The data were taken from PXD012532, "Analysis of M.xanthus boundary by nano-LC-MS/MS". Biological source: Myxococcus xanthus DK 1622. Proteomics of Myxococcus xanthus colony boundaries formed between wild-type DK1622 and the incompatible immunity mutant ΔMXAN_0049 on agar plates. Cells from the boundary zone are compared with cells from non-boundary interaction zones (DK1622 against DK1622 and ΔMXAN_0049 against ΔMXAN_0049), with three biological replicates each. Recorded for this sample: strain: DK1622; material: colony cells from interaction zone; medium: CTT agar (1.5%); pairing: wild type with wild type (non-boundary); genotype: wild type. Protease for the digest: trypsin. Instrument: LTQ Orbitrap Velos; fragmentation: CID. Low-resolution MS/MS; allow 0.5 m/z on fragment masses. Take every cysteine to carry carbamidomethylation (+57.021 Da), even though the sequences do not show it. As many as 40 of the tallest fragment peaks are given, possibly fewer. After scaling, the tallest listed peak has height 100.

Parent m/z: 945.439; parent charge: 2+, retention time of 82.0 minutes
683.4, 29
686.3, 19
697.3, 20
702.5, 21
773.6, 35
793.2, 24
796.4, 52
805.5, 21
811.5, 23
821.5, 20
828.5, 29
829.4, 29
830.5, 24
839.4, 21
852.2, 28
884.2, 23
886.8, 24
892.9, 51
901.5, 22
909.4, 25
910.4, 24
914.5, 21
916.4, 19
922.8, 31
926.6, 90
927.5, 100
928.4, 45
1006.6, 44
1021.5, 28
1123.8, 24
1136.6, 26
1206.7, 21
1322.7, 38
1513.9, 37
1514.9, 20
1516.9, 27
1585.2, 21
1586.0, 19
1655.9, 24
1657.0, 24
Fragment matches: 686.3: y6; 773.6: y7; 1021.5: y9; 1136.6: y10; 1322.7: y11
Plausible peptides: {"VPFSHWDTFSPEDVAR": 0.90}
Calculated mass: 1888.8744 Da; Intensity explained: 12%; Bond coverage: 5 of 15; Source protein: TldD protein (tldD, Q1D9D5); Precursor neutral mass: 1888.863 Da